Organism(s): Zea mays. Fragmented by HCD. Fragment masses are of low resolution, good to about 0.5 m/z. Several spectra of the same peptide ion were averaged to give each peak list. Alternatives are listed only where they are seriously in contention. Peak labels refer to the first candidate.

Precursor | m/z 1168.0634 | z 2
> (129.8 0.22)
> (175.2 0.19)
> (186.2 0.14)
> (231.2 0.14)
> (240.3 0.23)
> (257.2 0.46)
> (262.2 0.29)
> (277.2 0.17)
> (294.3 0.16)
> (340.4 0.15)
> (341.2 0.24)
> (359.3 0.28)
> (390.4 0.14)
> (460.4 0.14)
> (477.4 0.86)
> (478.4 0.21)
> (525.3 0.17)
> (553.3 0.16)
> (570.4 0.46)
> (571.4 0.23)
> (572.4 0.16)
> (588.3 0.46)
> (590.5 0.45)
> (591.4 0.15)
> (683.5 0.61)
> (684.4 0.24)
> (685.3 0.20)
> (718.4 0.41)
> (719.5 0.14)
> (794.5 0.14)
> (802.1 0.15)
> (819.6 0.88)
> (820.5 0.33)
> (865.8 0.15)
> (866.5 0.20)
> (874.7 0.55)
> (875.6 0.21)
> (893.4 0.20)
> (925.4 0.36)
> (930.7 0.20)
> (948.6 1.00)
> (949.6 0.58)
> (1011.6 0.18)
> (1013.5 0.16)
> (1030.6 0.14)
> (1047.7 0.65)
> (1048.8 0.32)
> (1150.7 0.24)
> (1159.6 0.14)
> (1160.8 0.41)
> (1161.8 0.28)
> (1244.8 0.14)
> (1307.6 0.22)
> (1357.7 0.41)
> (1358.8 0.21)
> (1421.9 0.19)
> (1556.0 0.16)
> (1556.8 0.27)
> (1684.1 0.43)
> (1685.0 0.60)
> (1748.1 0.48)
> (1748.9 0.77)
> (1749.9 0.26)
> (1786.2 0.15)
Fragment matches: y1 at 175.2, y2 at 262.2, y3 at 390.4, y4 at 477.4, y5 at 590.5, y6 at 718.4, y7 at 819.6, y8 at 948.6, y9 at 1047.7, y10 at 1160.8, y12 at 1421.9, y15 at 1748.1, y15^2 at 874.7, y16^2 at 925.4, b2 at 231.2, b3 at 359.3, b5 at 588.3, y4-NH3 at 460.4, y8-H2O at 930.7, b3-H2O at 341.2, b5-H2O at 570.4, b9-NH3 at 1011.6, y4+i at 478.4, y5+i at 591.4, y6+i at 719.5, y7+i at 820.5, y8+i at 949.6, y9+i at 1048.8, y10+i at 1161.8
Candidates, best first: {"TEQQTPTQNM(ox)LVETQLSQSR": "very strong, 99%"}
Elemental formula: C94H159N29O38S; Calculated monoisotopic mass: 2334.1122 Da; Explained intensity: 56%; Residues whose order the peaks leave open: T1-E2, P6-Q8, N9-M10